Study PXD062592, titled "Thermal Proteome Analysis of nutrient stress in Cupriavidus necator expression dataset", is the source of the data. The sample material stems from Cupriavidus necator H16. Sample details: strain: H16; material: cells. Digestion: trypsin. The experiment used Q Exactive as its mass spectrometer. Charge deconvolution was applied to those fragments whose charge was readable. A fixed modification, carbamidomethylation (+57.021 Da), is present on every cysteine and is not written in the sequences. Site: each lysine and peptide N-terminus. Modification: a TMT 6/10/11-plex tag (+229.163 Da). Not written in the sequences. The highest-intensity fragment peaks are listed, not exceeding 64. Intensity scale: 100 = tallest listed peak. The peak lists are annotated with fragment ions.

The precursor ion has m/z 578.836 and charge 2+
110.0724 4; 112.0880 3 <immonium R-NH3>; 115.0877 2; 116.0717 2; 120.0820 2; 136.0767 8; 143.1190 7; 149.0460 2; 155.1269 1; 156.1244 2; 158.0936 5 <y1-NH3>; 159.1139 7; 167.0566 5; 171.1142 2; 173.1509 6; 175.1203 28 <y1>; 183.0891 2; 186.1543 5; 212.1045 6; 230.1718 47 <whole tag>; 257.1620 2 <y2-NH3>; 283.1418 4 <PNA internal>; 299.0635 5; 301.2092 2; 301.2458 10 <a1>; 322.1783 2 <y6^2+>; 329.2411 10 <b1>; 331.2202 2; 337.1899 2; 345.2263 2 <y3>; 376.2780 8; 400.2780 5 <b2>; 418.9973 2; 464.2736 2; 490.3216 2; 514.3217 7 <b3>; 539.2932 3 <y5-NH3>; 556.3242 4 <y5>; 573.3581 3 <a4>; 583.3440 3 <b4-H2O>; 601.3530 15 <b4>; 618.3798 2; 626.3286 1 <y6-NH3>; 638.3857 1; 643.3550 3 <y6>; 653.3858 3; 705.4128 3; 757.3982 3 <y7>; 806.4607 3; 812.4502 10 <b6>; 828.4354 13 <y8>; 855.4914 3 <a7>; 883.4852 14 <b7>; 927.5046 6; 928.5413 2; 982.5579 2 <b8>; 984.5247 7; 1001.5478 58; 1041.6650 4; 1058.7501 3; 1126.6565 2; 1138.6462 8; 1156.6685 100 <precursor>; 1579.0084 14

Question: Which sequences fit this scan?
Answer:
1. VANSPNAVR - secure

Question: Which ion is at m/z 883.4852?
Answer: The ion b7 accounts for m/z 883.4852: the first 7 residues (VANSPNA), charge 1+.

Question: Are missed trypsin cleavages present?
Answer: No site was missed.

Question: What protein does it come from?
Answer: Enoyl-CoA hydratase/carnithine racemase (H16_A0179, Q0KF90), residues 201 to 209.